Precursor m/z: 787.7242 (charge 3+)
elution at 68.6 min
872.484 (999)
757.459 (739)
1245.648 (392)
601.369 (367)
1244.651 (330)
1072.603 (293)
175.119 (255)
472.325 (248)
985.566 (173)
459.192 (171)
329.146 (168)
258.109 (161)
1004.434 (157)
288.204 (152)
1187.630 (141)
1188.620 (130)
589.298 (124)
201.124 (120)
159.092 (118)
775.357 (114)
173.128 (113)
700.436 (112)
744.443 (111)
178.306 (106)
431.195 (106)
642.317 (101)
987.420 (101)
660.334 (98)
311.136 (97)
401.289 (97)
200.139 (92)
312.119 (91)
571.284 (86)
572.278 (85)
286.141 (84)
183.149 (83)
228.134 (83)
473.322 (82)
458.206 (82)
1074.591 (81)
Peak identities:
- y(1) +R, 175.119
- y(2) +I, 288.204
- y(3) +L, 401.289
- y(4) +A, 472.325
- y(5) +E, 601.369
- y(6) +V, 700.436
- y(7) +G, 757.459
- y(8) +D, 872.484
- y(9) +L, 985.566
- y(10) +S, 1072.603
- y(11) +D, 1187.630
- y(12) +G, 1244.651
- b(3) +QE[Methyl]G, 329.146
- b(5) +FL, 589.298
- b(6) +A, 660.334
- b(7) +D, 775.357
- b(9) +DN, 1004.434
- b(3)-H2O, 311.136
- b(3)-NH3, 312.119
- b(4)-H2O, 458.206
- b(4)-NH3, 459.192
- b(5)-H2O, 571.284
- b(5)-NH3, 572.278
- internal-SL-CO, 173.128
- internal-NL-CO, 200.139
- internal-SL, 201.124
- internal-NL, 228.134
- internal-LGD, 286.141
- y(12) iso1, 1245.648
Candidates:
#1 QE[Methyl]GFLADDNLGDSLDGVEALIR | moderate, 80%
Neutral mass: 2360.151 Da

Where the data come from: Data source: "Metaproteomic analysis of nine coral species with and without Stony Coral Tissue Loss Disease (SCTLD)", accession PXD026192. Conditions of this sample: organism: Pseudodiploria strigosa; material: coral nubbin (tissue with skeleton). Enzymatic digestion was performed using trypsin. Spectra were acquired on Orbitrap Fusion Lumos.